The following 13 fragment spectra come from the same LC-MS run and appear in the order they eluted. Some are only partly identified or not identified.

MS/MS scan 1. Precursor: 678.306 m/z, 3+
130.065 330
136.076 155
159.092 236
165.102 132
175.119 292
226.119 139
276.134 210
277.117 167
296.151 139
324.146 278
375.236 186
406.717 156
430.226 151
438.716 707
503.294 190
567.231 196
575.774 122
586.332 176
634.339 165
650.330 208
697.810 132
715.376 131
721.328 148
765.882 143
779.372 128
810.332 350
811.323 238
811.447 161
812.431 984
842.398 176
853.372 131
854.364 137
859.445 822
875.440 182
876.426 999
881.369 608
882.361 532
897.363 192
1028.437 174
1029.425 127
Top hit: HWNEWGAFQ[+0.9840]PQ[+0.9840]M[+15.9949]QSLR
Confidence: moderate, 70%
Also possible: HWNEWGAFQPQ[+0.9840]M[+15.9949]QSLR picked at isotope +1 (very weak, 25%)
The extra dalton could be deamidation or an isotope peak.
Fragment matches under the best match: 876.426 -> y7, 812.431 -> y7-CH4SO, 438.716 -> y7^2, 881.369 -> b7, 810.332 -> b6, 175.119 -> y1, 324.146 -> b2, 159.092 -> immonium W, 276.134 -> internal GAF, 650.330 -> y5, 567.231 -> b4, 503.294 -> y4, 375.236 -> y3, 586.332 -> y5-CH4SO, 1028.437 -> b8, 277.117 -> internal FQ[+0.9840], 406.717 -> y7-CH4SO^2, 296.151 -> a2, 715.376 -> y6-CH4SO, 853.372 -> a7, 779.372 -> y6

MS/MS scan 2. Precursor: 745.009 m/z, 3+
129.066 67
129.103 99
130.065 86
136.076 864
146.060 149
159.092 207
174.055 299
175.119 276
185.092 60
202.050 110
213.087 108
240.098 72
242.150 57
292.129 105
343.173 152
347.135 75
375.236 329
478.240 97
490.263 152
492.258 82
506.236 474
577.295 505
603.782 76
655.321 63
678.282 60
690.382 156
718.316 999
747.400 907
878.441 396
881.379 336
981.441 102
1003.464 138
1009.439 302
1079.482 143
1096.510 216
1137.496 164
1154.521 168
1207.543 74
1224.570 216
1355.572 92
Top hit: RGEYPDYQQW[+31.9898]MGLSDSIR
Confidence: strong, 90%
Chemical formula: C96H141N27O33S
Matched intensity: 85%
Residues the ladder does not order: R1-E3, P5-D6, S16-I17
Fragment matches: 718.316 -> b6, 747.400 -> y7, 136.076 -> immonium Y, 577.295 -> y5, 506.236 -> b4, 878.441 -> y8, 881.379 -> b7, 375.236 -> y3, 1009.439 -> b8, 175.119 -> y1, 1224.570 -> y10, 1096.510 -> y9, 159.092 -> immonium W, 1137.496 -> b9, 690.382 -> y6, 343.173 -> b3, 490.263 -> y4, 1079.482 -> y9-NH3, 213.087 -> internal PD, 292.129 -> internal YQ, 981.441 -> a8, 478.240 -> a4, 1355.572 -> b10, 603.782 -> y10-H2O^2, 347.135 -> internal QW[+31.9898], 1207.543 -> y10-NH3, 678.282 -> b10^2, 185.092 -> internal PD-CO

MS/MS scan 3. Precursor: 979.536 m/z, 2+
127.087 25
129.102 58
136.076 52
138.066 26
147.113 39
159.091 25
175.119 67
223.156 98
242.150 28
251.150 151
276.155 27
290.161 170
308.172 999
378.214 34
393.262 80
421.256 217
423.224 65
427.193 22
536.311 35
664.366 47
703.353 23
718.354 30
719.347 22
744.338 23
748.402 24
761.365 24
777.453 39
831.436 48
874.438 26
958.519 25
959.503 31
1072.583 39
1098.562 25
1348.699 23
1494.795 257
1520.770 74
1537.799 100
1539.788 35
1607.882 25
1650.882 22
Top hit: AVHLPSGGQYK[+43.0058]IQIFEK
Confidence: strong, 85%
Also possible: none of these (very weak, 15%)
Chemical formula: C90H140N24O25
Matched intensity: 73%
Residues the ladder does not order: A1-H3, P5-K11
Fragment matches: 308.172 -> b3, 421.256 -> b4, 290.161 -> b3-H2O, 251.150 -> internal HL, 1537.799 -> y13, 223.156 -> internal HL-CO, 393.262 -> a4, 1520.770 -> y13-NH3, 423.224 -> y3, 129.102 -> y1-H2O, 136.076 -> immonium Y, 664.366 -> y5, 777.453 -> y6, 147.113 -> y1, 536.311 -> y4, 242.150 -> internal IQ, 276.155 -> y2, 427.193 -> internal PSGGQ, 1650.882 -> y14

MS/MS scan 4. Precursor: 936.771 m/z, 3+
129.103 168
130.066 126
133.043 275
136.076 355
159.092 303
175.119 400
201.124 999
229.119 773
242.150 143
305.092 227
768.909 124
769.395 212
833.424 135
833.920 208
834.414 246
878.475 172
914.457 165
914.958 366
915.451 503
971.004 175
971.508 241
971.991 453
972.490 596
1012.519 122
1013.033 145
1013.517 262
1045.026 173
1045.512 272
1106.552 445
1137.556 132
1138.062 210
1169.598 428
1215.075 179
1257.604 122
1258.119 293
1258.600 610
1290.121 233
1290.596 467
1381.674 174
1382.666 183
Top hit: VESGC[+57.0215]WM[+15.9949]LYERPN[+0.9840]YQGQ[+0.9840]QYLLR
Confidence: weak, 45%
Also possible: VESGC[+57.0215]WM[+15.9949]LYERPN[+0.9840]YQGQQ[+0.9840]YLLR (weak, 40%); none of these (very weak, 15%)
The doubt is over which residue is modified.
Fragment matches under the best match: 201.124 -> a2, 229.119 -> b2, 1258.600 -> y20-CH4SO^2, 972.490 -> y15^2 iso1, 915.451 -> y14^2, 1290.596 -> y20^2, 971.991 -> y15^2, 1169.598 -> y9, 175.119 -> y1, 136.076 -> immonium Y, 159.092 -> immonium W, 133.043 -> immonium C(cam), 1045.512 -> y16^2, 834.414 -> y13^2 iso1, 305.092 -> internal SGC[+57.0215], 769.395 -> y12^2, 833.920 -> y13^2, 1382.666 -> y11 iso1, 1381.674 -> y11, 878.475 -> y7

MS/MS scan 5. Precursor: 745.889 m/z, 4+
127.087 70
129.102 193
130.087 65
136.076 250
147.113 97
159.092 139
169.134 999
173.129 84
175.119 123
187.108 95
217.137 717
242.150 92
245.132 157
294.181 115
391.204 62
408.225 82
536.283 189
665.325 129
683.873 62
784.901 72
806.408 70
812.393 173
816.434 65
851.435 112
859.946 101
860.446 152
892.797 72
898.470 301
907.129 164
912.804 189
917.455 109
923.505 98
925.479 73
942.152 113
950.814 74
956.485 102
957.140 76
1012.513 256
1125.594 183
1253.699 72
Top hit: LMSFRPIK[+43.0058]MDAQEHKISLFEGANFK
Confidence: moderate, 80%
Also possible: none of these (very weak, 20%)
Fragment matches: 217.137 -> a2, 1012.513 -> y9, 129.102 -> y1-H2O, 536.283 -> y5, 912.804 -> y23^3, 1125.594 -> y10, 812.393 -> y7, 245.132 -> b2, 860.446 -> y15^2 iso1, 665.325 -> y6, 294.181 -> y2, 851.435 -> y15-NH3^2, 917.455 -> y16^2, 956.485 -> y24^3, 859.946 -> y15^2, 147.113 -> y1, 408.225 -> y3, 925.479 -> y8, 1253.699 -> y11, 130.087 -> y1-NH3

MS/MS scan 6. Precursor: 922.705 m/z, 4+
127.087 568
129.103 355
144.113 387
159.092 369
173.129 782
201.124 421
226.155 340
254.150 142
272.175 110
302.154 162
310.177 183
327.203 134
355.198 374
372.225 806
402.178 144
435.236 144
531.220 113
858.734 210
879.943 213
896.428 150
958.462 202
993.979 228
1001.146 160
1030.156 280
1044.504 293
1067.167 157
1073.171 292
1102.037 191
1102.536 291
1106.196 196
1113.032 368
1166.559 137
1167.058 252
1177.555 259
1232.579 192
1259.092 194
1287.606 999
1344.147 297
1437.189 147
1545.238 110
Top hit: SLK[+43.0058]VESGAWIGYEHTSFC[+57.0215]GQQFILERGEYPR
Confidence: weak, 40%
Also possible: none of these (weak, 60%)
Fragment matches: 1287.606 -> y21^2, 372.225 -> b3, 173.129 -> a2, 201.124 -> b2, 355.198 -> b3-NH3, 159.092 -> immonium W, 1113.032 -> y18^2, 1344.147 -> y22^2, 1044.504 -> y17^2, 1073.171 -> y27^3, 1030.156 -> y26^3, 1177.555 -> y19^2, 993.979 -> y16^2, 858.734 -> y21^3, 958.462 -> y23^3, 1106.196 -> y28^3, 1259.092 -> y20^2, 302.154 -> y5-H2O^2, 1001.146 -> y25^3, 896.428 -> y22^3, 1437.189 -> y23^2, 402.178 -> internal SGAW, 435.236 -> y3, 531.220 -> internal YEHT, 272.175 -> y2

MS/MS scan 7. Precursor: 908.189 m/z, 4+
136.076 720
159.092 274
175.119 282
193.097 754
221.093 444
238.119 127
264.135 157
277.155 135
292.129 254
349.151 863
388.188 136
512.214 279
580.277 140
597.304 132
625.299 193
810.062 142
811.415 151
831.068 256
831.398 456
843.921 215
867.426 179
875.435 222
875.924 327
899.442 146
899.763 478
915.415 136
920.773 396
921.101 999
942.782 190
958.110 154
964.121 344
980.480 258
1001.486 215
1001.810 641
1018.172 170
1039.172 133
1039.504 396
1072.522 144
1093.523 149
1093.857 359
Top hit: GYQYLLEPGDFRHW[+3.9949]NEWGAFQPQM[+15.9949]QSLRR
Confidence: very weak, 15%
Also possible: GYQYLLEP[+15.9949]GDFRHW[+3.9949]NEWGAFQPQMQSLRR (very weak, 10%); none of these (moderate, 75%)
The doubt is over which residue is modified.
Fragment matches under the best match: 349.151 -> b3, 193.097 -> a2, 136.076 -> immonium Y, 221.093 -> b2, 175.119 -> y1, 512.214 -> b4, 159.092 -> immonium W, 875.435 -> y14^2, 625.299 -> b5, 867.426 -> b7, 597.304 -> a5

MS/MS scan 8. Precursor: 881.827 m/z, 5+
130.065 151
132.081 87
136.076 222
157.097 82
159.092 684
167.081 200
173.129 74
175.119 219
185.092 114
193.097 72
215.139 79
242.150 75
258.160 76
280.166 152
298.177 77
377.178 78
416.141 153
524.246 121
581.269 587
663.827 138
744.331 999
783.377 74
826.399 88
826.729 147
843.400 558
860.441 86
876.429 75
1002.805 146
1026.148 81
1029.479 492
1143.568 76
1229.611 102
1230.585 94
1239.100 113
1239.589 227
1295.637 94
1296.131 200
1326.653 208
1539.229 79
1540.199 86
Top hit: M[+15.9949]DAQEHKISLFEGANFKGNTIEIQGDDAPSLWVYGFSDR picked at isotope +3
Confidence: very weak, 35%
Also possible: M[+15.9949]DAQEHKISLFEGANFKGN[+0.9840]TIEIQGDDAPSLWVYGFSDR picked at isotope +2 (very weak, 20%); M[+15.9949]DAQEHKISLFEGAN[+0.9840]FKGNTIEIQGDDAPSLWVYGFSDR picked at isotope +2 (very weak, 20%); M[+15.9949]DAQ[+0.9840]EHKISLFEGANFKGNTIEIQGDDAPSLWVYGFSDR picked at isotope +2 (very weak, 5%); none of these (very weak, 20%)
The extra dalton could be deamidation or an isotope peak.
Fragment matches under the best match: 744.331 -> y6, 159.092 -> immonium W, 581.269 -> y5, 843.400 -> y7, 1029.479 -> y8, 136.076 -> immonium Y, 175.119 -> y1, 1326.653 -> y11, 1296.131 -> b23^2 iso1, 167.081 -> internal PS-H2O, 416.141 -> internal QGDD, 280.166 -> internal PSL-H2O, 826.729 -> b22^3 iso1, 663.827 -> y11^2, 524.246 -> y4, 185.092 -> internal PS, 1239.100 -> b22^2, 1295.637 -> b23^2, 1230.585 -> b22-NH3^2, 826.399 -> b22^3, 157.097 -> internal PS-CO, 1026.148 -> b28^3, 215.139 -> internal TI, 377.178 -> y3, 298.177 -> internal PSL, 242.150 -> internal IQ, 783.377 -> b21^3

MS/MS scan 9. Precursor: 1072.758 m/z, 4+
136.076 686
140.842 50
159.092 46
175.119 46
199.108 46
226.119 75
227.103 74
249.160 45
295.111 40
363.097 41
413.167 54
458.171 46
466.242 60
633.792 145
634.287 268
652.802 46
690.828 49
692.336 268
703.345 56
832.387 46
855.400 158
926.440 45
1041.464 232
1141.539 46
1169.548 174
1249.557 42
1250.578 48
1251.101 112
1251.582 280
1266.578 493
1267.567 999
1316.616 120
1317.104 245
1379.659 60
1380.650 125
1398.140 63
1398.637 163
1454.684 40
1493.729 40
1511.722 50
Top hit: C[+57.0215]N[+0.9840]SIKVEGGTWAVYERPN[+0.9840]FAGYMYILPQGEYPEYQR
Confidence: very weak, 35%
Also possible: C[+57.0215]N[+0.9840]SIKVEGGTWAVYERPNFAGYMYILPQ[+0.9840]GEYPEYQR (very weak, 25%); C[+57.0215]N[+0.9840]SIKVEGGTWAVYERPNFAGYMYILPQGEYPEYQR picked at isotope +1 (very weak, 25%)
Fragment matches under the best match: 136.076 -> immonium Y, 1266.578 -> y10, 1251.582 -> b22^2, 692.336 -> y5, 1317.104 -> b23^2, 1041.464 -> y8, 1398.637 -> b24^2, 855.400 -> y6, 633.792 -> y10^2, 226.119 -> internal PQ, 227.103 -> internal PE, 1379.659 -> y11, 466.242 -> y3, 703.345 -> b6, 1511.722 -> b26^2, 832.387 -> b7, 175.119 -> y1, 199.108 -> internal PE-CO, 159.092 -> immonium W, 1141.539 -> b20^2, 652.802 -> b12^2, 458.171 -> b4-H2O, 926.440 -> b16^2, 1249.557 -> y10-NH3, 363.097 -> b3, 295.111 -> internal YM

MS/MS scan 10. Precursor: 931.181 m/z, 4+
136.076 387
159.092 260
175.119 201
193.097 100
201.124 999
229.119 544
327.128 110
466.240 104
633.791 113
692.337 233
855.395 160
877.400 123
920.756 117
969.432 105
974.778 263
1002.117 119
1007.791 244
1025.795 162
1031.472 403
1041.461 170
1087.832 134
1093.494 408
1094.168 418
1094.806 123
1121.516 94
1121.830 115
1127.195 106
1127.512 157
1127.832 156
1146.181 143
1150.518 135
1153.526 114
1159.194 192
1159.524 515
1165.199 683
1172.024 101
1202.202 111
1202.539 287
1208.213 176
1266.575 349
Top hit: VEGGTWAVYERPNFAGYMYILPQGEYPEYQR + a potassium ion in place of a proton (+37.956 Da) (site open)
Confidence: strong, 90%
Fragment matches: 201.124 -> a2, 1165.199 -> y29^3, 229.119 -> b2, 1093.494 -> y26^3, 1031.472 -> y25^3, 136.076 -> immonium Y, 1266.575 -> y10, 974.778 -> y23^3, 159.092 -> immonium W, 1007.791 -> y24^3, 692.337 -> y5, 175.119 -> y1, 1208.213 -> y30^3, 1041.461 -> y8, 855.395 -> y6, 1146.181 -> y28^3, 633.791 -> y10^2, 1127.195 -> y27^3, 466.240 -> y3, 1172.024 -> b20^2

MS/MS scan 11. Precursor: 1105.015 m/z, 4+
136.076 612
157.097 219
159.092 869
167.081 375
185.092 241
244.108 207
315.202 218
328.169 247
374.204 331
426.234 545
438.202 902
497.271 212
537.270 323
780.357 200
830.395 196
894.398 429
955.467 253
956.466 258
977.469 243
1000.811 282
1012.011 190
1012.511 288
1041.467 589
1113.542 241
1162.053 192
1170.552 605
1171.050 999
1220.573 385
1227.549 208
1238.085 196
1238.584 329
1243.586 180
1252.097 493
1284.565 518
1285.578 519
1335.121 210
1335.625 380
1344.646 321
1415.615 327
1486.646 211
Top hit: MTIFEKENFIGRQWEISDDYPSLQAMGWFNNEVGSM[+15.9949]K picked at isotope +3
Confidence: moderate, 75%
Also possible: MTIFEKENFIGRQWEISDDYPSLQ[+0.9840]AMGWFNNEVGSM[+15.9949]K picked at isotope +2 (very weak, 15%)
The extra dalton could be deamidation or an isotope peak.
Fragment matches under the best match: 1171.050 -> b19^2 iso1, 438.202 -> y4, 159.092 -> immonium W, 136.076 -> immonium Y, 1170.552 -> b19^2, 1041.467 -> y9, 426.234 -> internal PSLQ, 1285.578 -> y11 iso1, 1284.565 -> y11, 894.398 -> y8, 1220.573 -> y11-CH4SO, 1335.625 -> b22-NH3^2, 167.081 -> internal PS-H2O, 374.204 -> y4-CH4SO, 1415.615 -> y12, 537.270 -> y5, 1012.511 -> b16^2 iso1, 955.467 -> b15^2, 328.169 -> b3-H2O, 977.469 -> y9-CH4SO, 185.092 -> internal PS, 157.097 -> internal VG, 497.271 -> internal PSLQA, 1486.646 -> y13, 1335.121 -> b22-H2O^2, 1227.549 -> y10, 244.108 -> internal GW, 780.357 -> y7, 830.395 -> y8-CH4SO, 1012.011 -> b16^2

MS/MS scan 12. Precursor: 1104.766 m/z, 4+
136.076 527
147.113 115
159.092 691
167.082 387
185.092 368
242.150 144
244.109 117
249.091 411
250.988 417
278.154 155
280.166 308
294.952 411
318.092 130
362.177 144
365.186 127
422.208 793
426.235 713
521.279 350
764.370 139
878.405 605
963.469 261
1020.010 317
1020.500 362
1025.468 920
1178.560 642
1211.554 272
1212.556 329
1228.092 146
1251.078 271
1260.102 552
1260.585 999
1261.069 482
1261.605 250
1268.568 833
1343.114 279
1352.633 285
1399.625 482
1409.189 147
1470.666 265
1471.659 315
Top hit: M[+15.9949]TIFEKENFIGRQWEISDDYPSLQAMGWFNNEVGSMK picked at isotope +2
Confidence: strong, 90%
Also possible: M[+15.9949]TIFEKENFIGRQWEISDDYPSLQ[+0.9840]AMGWFNNEVGSMK picked at isotope +1 (very weak, 5%)
The extra dalton could be deamidation or an isotope peak.
Chemical formula: C197H289N49O61S3
Matched intensity: 73%
Residues the ladder does not order: M1-T2, F4-E15, S17-D19, P21-Q24, N31-E32
Fragment matches under the best match: 1025.468 -> y9, 1268.568 -> y11, 422.208 -> y4, 426.235 -> internal PSLQ, 159.092 -> immonium W, 1178.560 -> b19^2, 878.405 -> y8, 1260.102 -> b20^2, 136.076 -> immonium Y, 1399.625 -> y12, 249.091 -> b2, 185.092 -> b2-CH4SO, 521.279 -> y5, 1212.556 -> y10 iso1, 1020.010 -> b16^2, 1471.659 -> y13 iso1, 1343.114 -> b22-H2O^2, 1211.554 -> y10, 1251.078 -> b20-H2O^2, 1470.666 -> y13, 963.469 -> b15^2, 278.154 -> y2, 242.150 -> internal LQ, 362.177 -> b3, 764.370 -> y7, 318.092 -> internal SDD, 365.186 -> y3, 244.109 -> internal GW, 147.113 -> y1

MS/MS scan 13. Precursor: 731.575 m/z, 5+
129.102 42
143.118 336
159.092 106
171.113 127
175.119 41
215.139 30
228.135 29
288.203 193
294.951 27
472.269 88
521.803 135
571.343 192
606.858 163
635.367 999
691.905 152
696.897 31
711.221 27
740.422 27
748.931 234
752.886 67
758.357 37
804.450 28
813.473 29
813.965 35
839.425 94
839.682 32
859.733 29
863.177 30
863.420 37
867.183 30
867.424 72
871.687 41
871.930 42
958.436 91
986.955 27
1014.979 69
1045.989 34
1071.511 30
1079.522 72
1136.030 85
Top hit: GLEN[+0.9840]TLHDAKHWHDMELQNLGAVVGRLEAELR picked at isotope +1
Confidence: moderate, 80%
Also possible: GLENTLHDAKHWHDMELQ[+0.9840]NLGAVVGRLEAELR picked at isotope +1 (very weak, 5%); none of these (very weak, 15%)
Fragment matches under the best match: 635.367 -> y12^2, 143.118 -> a2, 748.931 -> y14^2, 288.203 -> y2, 571.343 -> y10^2, 606.858 -> y11^2, 691.905 -> y13^2, 521.803 -> y9^2, 171.113 -> b2, 159.092 -> immonium W, 958.436 -> b16^2, 472.269 -> y8^2, 1136.030 -> b19^2, 1079.522 -> b29^3, 1014.979 -> b17^2, 175.119 -> y1, 215.139 -> internal TL, 228.135 -> internal NL, 804.450 -> y15-NH3^2, 740.422 -> y14-NH3^2

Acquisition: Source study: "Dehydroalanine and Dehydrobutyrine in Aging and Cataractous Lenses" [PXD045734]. The sample under study is from Homo sapiens. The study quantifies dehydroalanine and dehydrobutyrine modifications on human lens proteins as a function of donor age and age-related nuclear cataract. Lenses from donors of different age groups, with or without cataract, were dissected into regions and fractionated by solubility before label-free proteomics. Recorded for this sample: material: lens fiber cells; extract: urea-soluble fraction; lens region: inner nucleus. enzyme=trypsin. Data were collected with HCD fragmentation on Q Exactive.